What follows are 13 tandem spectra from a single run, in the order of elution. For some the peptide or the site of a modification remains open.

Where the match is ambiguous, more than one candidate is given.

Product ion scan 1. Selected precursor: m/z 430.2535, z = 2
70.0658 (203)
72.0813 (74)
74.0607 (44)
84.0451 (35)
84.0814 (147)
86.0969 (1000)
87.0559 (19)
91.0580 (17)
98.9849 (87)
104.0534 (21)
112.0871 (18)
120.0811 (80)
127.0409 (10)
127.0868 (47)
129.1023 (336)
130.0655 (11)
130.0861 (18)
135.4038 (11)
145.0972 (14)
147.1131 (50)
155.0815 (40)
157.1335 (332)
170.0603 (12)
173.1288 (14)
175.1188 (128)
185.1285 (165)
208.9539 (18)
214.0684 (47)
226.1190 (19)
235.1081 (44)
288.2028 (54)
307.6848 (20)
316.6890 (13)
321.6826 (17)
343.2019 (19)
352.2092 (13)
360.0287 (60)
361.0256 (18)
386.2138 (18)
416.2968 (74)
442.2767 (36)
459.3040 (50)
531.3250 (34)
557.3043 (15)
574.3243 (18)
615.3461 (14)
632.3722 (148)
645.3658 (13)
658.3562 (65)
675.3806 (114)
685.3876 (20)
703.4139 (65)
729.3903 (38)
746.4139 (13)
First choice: not identified
Neutral mass: 858.492 Da

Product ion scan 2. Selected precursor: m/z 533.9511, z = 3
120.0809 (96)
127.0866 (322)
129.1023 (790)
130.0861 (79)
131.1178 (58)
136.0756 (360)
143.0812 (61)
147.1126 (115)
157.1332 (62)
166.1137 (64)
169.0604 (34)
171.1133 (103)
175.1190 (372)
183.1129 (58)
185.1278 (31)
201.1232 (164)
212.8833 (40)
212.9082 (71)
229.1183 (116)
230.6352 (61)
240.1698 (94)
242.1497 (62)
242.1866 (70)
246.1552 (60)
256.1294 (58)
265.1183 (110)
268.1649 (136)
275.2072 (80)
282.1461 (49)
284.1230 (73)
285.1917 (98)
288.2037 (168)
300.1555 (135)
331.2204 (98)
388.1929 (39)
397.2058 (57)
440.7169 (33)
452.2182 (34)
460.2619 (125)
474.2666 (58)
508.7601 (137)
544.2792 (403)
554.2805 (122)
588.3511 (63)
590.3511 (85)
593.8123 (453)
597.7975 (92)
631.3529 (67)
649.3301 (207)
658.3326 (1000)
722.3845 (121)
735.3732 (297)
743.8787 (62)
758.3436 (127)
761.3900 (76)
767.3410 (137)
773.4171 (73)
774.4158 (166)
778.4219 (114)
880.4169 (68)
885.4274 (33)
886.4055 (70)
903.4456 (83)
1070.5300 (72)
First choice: LK(carb)EVALQAEDERR
Conf.: leaning, 80%
Close rivals: (carb)-LKEVALQAEDERR (doubtful, 5%)
Same sequence; the site is what is uncertain.
Neutral mass: 1598.831 Da
Fragment annotation for the first candidate: 658.3326: y11^2+, 593.8123: y10^2+, 544.2792: y9^2+, 175.1190: y1, 735.3732: y12-NH3^2+, 649.3301: y11-H2O^2+, 201.1232: internal EV-CO, 508.7601: y8^2+, 268.1649: b2-NH3, 300.1555: internal EVA, 758.3436: y6-NH3, 460.2619: y3, 229.1183: internal EV, 171.1133: internal VA, 285.1917: b2, 331.2204: y2, 1070.5300: y9-NH3, 886.4055: y7-NH3, 166.1137: y2^2+, 242.1497: internal LQ, 743.8787: y12^2+, 157.1332: internal AL-CO, 230.6352: y3^2+, 397.2058: b3-NH3, 282.1461: internal EVA-H2O, 388.1929: y6^2+, 452.2182: y7^2+, 185.1278: internal AL

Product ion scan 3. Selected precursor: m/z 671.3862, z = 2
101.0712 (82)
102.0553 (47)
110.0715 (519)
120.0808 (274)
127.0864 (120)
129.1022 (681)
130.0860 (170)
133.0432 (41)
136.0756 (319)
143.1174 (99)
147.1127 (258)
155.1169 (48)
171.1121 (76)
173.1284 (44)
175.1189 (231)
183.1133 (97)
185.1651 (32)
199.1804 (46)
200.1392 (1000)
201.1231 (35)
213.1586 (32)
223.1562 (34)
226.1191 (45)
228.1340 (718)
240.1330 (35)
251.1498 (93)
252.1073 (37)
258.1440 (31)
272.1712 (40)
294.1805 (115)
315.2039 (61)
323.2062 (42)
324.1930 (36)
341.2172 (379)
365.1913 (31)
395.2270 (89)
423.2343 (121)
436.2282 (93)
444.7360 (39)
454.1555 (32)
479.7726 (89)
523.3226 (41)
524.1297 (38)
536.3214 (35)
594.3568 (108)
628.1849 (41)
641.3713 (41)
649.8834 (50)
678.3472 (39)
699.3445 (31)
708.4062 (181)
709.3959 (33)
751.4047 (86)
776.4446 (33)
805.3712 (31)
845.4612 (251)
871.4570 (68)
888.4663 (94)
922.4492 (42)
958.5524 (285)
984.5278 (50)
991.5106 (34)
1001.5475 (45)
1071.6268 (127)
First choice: unidentified
Neutral mass: 1340.758 Da

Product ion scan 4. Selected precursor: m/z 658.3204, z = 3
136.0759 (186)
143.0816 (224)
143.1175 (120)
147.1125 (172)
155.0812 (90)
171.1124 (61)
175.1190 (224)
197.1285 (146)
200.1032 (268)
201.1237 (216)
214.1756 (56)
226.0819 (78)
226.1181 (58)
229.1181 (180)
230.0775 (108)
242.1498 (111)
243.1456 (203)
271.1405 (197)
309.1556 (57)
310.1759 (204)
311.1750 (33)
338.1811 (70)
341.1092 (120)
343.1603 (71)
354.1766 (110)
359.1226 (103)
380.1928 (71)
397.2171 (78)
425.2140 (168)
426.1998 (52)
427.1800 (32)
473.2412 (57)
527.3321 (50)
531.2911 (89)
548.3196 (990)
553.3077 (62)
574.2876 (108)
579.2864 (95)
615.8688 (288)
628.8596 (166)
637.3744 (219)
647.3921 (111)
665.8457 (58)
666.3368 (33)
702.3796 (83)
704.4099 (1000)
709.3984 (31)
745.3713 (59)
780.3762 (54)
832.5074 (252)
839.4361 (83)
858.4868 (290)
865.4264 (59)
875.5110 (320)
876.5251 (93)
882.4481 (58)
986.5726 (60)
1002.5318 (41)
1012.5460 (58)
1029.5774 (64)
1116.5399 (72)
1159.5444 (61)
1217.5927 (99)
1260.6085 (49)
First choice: not identified
Neutral mass: 1971.939 Da

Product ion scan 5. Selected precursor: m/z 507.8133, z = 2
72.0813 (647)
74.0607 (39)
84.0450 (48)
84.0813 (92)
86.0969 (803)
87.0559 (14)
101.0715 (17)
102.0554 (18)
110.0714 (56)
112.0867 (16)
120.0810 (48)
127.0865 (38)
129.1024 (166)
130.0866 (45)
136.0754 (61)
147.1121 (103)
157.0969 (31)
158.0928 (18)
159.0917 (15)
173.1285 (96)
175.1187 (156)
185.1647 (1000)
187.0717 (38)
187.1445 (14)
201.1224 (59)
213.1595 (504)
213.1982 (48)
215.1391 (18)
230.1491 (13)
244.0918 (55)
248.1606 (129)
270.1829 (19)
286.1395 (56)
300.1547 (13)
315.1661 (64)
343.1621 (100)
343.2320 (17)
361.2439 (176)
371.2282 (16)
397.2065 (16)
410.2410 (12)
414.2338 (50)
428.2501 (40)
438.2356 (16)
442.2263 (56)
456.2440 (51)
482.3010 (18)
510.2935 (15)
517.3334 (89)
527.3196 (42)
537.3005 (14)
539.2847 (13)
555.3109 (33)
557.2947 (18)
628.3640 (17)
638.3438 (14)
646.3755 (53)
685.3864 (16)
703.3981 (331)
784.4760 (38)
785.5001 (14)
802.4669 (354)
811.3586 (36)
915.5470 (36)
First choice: (carb)-LEAVVVTIK
Conf.: tentative, 50%
Close rivals: (carb)-LEAVVVITK (doubtful, 10%)
The peaks leave doubt about the order of one residue pair.
Neutral mass: 1013.612 Da
Fragment annotation for the first candidate: 86.0969: immonium L/I, 72.0813: immonium V, 361.2439: y3, 129.1024: a1, 147.1121: y1, 84.0813: immonium K-NH3, 286.1395: b2, 456.2440: b4, 84.0450: immonium E-H2O, 130.0866: y1-NH3, 527.3196: a5, 428.2501: a4, 74.0607: immonium T, 555.3109: b5, 157.0969: b1, 270.1829: internal AVV, 102.0554: immonium E, 343.2320: y3-H2O, 438.2356: b4-H2O, 537.3005: b5-H2O, 300.1547: internal EAV

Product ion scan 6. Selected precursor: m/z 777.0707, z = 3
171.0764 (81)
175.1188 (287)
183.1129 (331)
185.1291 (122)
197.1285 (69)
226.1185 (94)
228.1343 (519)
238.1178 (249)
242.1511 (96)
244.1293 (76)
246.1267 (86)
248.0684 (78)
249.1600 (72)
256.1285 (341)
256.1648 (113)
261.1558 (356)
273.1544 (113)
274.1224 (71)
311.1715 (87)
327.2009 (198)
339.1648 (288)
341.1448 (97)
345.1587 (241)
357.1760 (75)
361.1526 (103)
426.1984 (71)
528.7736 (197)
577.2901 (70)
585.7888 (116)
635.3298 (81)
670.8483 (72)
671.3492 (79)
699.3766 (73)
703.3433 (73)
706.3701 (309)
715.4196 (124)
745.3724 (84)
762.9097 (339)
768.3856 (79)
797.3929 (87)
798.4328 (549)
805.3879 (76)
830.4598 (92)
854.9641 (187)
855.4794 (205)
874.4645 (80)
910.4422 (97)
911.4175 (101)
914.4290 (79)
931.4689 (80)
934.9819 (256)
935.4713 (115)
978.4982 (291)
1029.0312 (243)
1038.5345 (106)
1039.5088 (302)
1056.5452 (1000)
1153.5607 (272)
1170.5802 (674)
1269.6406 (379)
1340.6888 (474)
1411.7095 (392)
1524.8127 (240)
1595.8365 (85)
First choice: K(carb)TTSC(cam)LALAAVNPEDRNALNK
Conf.: leaning, 80%
Close rivals: (carb)-KTTSC(cam)LALAAVNPEDRNALNK (doubtful, 5%)
Same sequence; the site is what is uncertain.
Neutral mass: 2328.190 Da
Fragment annotation for the first candidate: 1056.5452: y9, 1170.5802: y10, 798.4328: y15^2+, 228.1343: internal LN, 1340.6888: y12, 1411.7095: y13, 1269.6406: y11, 261.1558: y2, 256.1285: b2-NH3, 762.9097: y14^2+, 706.3701: y13^2+, 1039.5088: y9-NH3, 978.4982: b18^2+, 1153.5607: y10-NH3, 934.9819: y17^2+, 1029.0312: y19^2+, 345.1587: internal C(cam)LA, 1524.8127: y14, 327.2009: internal ALAA, 528.7736: y9^2+, 854.9641: y16^2+, 715.4196: y6, 185.1291: internal LA, 585.7888: y10^2+, 273.1544: b2, 256.1648: internal ALA, 1038.5345: y9-H2O, 361.1526: internal SC(cam)L, 341.1448: internal NPE, 242.1511: internal AAV, 830.4598: y7, 311.1715: internal VNP, 246.1267: internal C(cam)L-CO, 1595.8365: y15, 635.3298: y11^2+, 671.3492: y12^2+ iso1, 248.0684: internal SC(cam), 805.3879: b7, 244.1293: y2-NH3, 357.1760: b3-NH3, 670.8483: y12^2+, 274.1224: internal C(cam)L, 577.2901: y10-NH3^2+

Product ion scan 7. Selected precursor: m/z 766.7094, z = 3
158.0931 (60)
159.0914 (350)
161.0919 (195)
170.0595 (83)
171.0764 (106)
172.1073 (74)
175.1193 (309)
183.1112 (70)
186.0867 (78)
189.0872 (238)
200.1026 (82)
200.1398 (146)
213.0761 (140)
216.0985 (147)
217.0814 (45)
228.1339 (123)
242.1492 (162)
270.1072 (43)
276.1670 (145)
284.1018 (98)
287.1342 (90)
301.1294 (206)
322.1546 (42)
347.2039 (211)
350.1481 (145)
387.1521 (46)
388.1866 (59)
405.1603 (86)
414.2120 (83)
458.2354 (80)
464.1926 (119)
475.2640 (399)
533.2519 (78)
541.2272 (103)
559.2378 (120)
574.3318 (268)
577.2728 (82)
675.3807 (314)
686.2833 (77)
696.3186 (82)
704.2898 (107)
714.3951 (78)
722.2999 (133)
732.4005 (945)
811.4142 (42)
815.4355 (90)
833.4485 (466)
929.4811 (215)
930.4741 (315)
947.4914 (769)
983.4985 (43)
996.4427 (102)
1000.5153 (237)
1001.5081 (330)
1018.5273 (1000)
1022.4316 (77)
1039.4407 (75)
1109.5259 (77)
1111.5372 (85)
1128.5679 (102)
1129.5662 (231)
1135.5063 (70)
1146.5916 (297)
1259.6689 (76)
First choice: none found
Neutral mass: 2297.106 Da

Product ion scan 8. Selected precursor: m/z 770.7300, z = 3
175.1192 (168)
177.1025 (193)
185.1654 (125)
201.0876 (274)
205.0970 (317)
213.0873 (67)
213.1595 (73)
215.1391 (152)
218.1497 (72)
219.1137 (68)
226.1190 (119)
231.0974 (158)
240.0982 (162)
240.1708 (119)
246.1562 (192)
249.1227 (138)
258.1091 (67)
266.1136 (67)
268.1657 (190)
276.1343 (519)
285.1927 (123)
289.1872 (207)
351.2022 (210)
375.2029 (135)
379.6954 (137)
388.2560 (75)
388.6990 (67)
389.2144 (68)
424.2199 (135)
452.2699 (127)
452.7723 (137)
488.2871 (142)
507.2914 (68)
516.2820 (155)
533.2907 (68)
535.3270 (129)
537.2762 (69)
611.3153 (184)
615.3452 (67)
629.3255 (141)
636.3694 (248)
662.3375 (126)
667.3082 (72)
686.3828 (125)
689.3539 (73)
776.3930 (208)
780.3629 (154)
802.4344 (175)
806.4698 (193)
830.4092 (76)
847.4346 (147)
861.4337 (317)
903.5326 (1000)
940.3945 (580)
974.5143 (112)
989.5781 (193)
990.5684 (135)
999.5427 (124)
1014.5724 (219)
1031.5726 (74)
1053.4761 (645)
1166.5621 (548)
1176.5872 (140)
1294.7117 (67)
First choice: AAIYKGEQSALSDLAQEADSLK isolated at M+2
Conf.: tentative, 60%
Close rivals: none
Neutral mass: 2309.168 Da (M+2 peak)
Fragment annotation: 861.4337: b8, 1176.5872: y11, 662.3375: y6, 974.5143: y9, 533.2907: y5

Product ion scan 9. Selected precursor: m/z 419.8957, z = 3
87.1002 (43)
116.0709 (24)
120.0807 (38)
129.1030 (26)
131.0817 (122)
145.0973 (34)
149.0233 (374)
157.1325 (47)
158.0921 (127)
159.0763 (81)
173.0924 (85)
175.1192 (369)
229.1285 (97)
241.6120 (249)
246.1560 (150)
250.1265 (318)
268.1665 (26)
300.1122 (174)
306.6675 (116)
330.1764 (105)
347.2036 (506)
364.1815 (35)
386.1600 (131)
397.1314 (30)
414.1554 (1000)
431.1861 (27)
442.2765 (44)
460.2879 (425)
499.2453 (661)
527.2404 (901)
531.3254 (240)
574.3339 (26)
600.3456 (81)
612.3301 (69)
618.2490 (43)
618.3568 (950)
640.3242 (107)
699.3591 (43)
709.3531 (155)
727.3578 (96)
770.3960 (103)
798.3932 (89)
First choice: C(pyrocam)RNIISALTAR
Conf.: leaning, 75%
Close rivals: none
Neutral mass: 1256.665 Da
Fragment annotation: 414.1554: b3, 618.3568: y6, 527.2404: b4, 499.2453: a4, 347.2036: y3, 460.2879: y4, 175.1192: y1, 531.3254: y5, 300.1122: b2, 246.1560: y2, 386.1600: a3, 158.0921: y1-NH3, 131.0817: internal SA-CO, 640.3242: b5, 330.1764: y3-NH3, 770.3960: a7, 229.1285: y2-NH3, 727.3578: b6, 798.3932: b7, 173.0924: internal TA, 600.3456: y6-H2O, 159.0763: internal SA, 612.3301: a5, 442.2765: y4-H2O, 699.3591: a6, 364.1815: b6^2+, 145.0973: internal TA-CO, 397.1314: b3-NH3

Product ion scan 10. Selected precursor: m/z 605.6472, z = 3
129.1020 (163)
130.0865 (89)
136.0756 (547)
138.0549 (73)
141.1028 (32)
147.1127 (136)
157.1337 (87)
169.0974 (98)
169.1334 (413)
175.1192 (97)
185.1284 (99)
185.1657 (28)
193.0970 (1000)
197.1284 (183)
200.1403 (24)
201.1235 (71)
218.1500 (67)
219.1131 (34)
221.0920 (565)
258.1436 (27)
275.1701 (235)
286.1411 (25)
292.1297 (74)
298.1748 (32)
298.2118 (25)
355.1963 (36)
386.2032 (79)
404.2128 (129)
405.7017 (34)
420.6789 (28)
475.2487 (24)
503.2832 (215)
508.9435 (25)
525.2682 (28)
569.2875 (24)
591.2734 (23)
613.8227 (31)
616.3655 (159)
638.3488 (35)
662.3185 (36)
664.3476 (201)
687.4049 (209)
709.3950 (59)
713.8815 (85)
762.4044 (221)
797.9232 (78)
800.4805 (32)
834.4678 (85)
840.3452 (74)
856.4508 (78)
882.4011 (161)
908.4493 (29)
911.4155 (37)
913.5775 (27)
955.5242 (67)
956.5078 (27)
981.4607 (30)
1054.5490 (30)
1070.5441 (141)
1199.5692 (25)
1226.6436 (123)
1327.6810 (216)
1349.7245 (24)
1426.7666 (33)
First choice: GYAPVTGVDVFAIVEGAK, carrying a sodium ion in place of a proton (+21.982 Da) at an undetermined site
Conf.: fairly confident, 90%
Close rivals: none
Neutral mass: 1813.920 Da
Fragment annotation: 193.0970: a2, 221.0920: b2, 136.0756: immonium Y, 169.1334: internal PV-CO, 275.1701: y3, 762.4044: y15^2+, 1327.6810: y13, 503.2832: y5, 687.4049: y7, 664.3476: y13^2+, 197.1284: internal PV, 129.1020: y1-H2O, 882.4011: b9, 616.3655: y6, 1070.5441: y10, 147.1127: y1, 404.2128: y4, 1226.6436: y12, 185.1284: internal AI, 169.0974: internal AP, 130.0865: y1-NH3, 157.1337: internal AI-CO, 834.4678: y8, 713.8815: y14^2+, 386.2032: y4-H2O, 797.9232: y16^2+, 292.1297: b3, 201.1235: y2-NH3, 218.1500: y2, 355.1963: internal PVTG, 219.1131: internal FA, 1426.7666: y14, 141.1028: internal AP-CO, 298.1748: internal PVT, 613.8227: y12^2+, 981.4607: b10, 258.1436: y3-NH3, 286.1411: internal VEG, 1199.5692: b12, 200.1403: y2-H2O, 591.2734: internal PVTGVD(na)

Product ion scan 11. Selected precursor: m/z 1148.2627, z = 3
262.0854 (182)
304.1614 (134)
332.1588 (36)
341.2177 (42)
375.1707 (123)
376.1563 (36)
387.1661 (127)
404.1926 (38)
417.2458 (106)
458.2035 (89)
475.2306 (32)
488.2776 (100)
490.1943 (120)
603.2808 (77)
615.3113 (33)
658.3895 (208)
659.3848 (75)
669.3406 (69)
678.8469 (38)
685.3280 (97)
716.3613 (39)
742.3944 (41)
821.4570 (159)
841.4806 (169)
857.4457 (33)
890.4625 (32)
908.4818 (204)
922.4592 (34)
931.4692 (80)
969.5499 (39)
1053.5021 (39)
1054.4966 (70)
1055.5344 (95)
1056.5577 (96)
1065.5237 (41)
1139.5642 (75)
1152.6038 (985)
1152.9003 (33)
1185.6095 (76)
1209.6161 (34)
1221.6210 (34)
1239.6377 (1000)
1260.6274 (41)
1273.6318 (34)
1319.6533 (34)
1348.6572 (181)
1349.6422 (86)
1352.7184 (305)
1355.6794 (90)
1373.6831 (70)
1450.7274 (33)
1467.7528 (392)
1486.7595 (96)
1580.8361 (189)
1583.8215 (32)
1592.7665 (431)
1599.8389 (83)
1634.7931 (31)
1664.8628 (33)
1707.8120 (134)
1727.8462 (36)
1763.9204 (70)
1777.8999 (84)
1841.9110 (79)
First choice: LINTGDKVGASESTLLNM(ox)LDISPFSYGLAIER isolated at M+2
Conf.: confident, 99%
Close rivals: none
PTMs: oxidation on M18
Calculated mass: 3439.7545 Da
Neutral mass: 3441.766 Da (M+2 peak)
Fragment annotation: 1239.6377: y11, 1152.6038: y10, 1467.7528: y13, 1352.7184: y12, 658.3895: y6, 908.4818: y8, 1580.8361: y14, 262.0854: internal NM(ox), 841.4806: b8, 821.4570: y7, 304.1614: y2, 375.1707: internal LNM(ox), 490.1943: internal NM(ox)LD, 417.2458: y3, 488.2776: y4, 1486.7595: b15, 1056.5577: b11, 1055.5344: y9, 1355.6794: b14-H2O, 1777.8999: y16-CH4SO, 1599.8389: b16, 1841.9110: y16, 1185.6095: b12, 1373.6831: b14, 341.2177: b3, 969.5499: b10, 678.8469: b14-NH3^2+, 1727.8462: y15, 376.1563: internal M(ox)LD, 332.1588: internal SPF, 1221.6210: y11-H2O, 922.4592: b18-NH3^2+, 857.4457: b17^2+, 1450.7274: y13-NH3, 890.4625: y8-H2O

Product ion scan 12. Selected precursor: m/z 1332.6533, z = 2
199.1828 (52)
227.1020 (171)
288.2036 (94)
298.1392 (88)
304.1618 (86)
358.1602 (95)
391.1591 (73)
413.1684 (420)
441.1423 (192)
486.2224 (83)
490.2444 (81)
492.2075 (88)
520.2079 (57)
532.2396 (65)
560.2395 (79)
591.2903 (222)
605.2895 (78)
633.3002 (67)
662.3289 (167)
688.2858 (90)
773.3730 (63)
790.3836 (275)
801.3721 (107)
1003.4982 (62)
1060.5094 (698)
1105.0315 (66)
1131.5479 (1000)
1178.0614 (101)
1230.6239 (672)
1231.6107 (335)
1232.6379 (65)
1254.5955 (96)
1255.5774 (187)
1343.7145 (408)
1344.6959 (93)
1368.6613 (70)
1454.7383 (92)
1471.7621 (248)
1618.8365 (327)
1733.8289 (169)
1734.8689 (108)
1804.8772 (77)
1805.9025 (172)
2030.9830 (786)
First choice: LEDAGFPEADFQLVAGNVQATWER isolated at M+1
Conf.: fairly confident, 90%
Close rivals: none
PTMs: none
Calculated mass: 2662.2663 Da
Neutral mass: 2663.292 Da (M+1 peak)
Fragment annotation: 1131.5479: y10, 2030.9830: y18, 1060.5094: y9, 1230.6239: y11, 413.1684: internal PEAD, 1343.7145: y12, 1618.8365: y14, 790.3836: y6, 1471.7621: y13, 591.2903: y4, 227.1020: internal PE, 1733.8289: y15, 662.3289: y5, 358.1602: b3, 1454.7383: y13-NH3, 298.1392: internal PEA, 304.1618: y2, 486.2224: b5, 490.2444: y3, 560.2395: internal PEADF, 605.2895: a6, 1804.8772: y16, 391.1591: internal DFQ, 633.3002: b6, 773.3730: y6-NH3, 1003.4982: y8

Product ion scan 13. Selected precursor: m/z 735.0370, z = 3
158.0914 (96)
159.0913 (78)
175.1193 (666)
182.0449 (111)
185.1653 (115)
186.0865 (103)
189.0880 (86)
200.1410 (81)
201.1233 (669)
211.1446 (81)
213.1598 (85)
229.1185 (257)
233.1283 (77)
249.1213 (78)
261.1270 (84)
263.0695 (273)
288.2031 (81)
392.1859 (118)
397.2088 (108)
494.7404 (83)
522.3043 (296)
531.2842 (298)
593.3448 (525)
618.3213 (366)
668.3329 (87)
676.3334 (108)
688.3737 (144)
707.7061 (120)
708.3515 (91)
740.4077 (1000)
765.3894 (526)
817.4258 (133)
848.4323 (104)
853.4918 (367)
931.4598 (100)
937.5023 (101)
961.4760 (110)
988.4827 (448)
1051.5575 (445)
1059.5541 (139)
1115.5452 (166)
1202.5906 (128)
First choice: DLRFGVENGVDM(ox)IFASFIR isolated at M+1
Conf.: confident, 99%
Close rivals: none
PTMs: oxidation on M12
Calculated mass: 2201.0939 Da
Neutral mass: 2202.089 Da (M+1 peak)
Fragment annotation: 740.4077: y6, 201.1233: a2, 175.1193: y1, 593.3448: y5, 988.4827: b9, 1051.5575: y9-CH4SO, 853.4918: y7, 522.3043: y4, 263.0695: internal DM(ox), 229.1185: b2, 1115.5452: y9, 688.3737: b6, 817.4258: b7, 1202.5906: b11, 931.4598: b8, 158.0914: y1-NH3, 261.1270: internal M(ox)I, 494.7404: b9^2+, 288.2031: y2

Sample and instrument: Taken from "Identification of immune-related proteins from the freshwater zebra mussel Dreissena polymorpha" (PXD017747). Source organism: Dreissena polymorpha. Hemolymph centrifuged into hemocytes (Tri-reagent extraction) and plasma (acetone precipitation); short SDS-PAGE migration, single band, trypsin digestion; nanoLC C18 90 min gradient, Q Exactive HF data-dependent Top20, spectral counting. Proteins were subjected to digestion with trypsin. Analysis was carried out on Q Exactive HF.